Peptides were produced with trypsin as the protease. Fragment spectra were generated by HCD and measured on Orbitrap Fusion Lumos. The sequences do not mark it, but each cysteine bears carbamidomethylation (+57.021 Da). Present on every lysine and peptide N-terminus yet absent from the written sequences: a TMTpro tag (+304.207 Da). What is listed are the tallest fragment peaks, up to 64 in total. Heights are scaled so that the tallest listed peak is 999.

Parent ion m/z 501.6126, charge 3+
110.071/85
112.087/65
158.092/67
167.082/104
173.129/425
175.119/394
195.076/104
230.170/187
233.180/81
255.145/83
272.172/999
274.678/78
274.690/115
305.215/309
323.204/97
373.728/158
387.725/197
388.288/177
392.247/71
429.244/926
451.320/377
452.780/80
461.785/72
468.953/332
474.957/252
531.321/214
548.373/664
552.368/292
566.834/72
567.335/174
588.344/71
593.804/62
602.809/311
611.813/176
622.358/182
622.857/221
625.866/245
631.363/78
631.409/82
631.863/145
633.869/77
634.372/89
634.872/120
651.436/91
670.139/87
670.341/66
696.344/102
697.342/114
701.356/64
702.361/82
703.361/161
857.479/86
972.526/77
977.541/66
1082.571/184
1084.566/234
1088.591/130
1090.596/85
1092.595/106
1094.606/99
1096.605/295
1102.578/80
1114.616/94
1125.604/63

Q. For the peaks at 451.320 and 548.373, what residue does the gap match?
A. Gap: 97.053 | Match: proline (P) | Residue mass: 97.053

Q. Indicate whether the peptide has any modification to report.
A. Affirmative: phosphorylation on T5.

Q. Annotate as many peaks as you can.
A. {"112.087": "Imm-R-NH3", "274.678": "b2++", "274.690": "y2++", "305.215": "whole tag", "323.204": "b3++", "387.725": "b4++", "392.247": "b1", "429.244": "b5-H3PO4++", "451.320": "y1", "468.953": "precursor-H3PO4+++", "531.321": "b2-NH3", "548.373": "y2", "631.409": "y3-H3PO4", "857.479": "b5-H3PO4"}

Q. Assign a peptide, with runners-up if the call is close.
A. SRPET(ph)PK
Certainty: near certain, 99%

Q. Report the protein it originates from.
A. Nipped-B-like protein (NIPBL, Q6KC79), residues 698 to 704.

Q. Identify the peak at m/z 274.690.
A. m/z: 274.690 | Ion: y2++ | Description: the last 2 residues (PK), charge 2+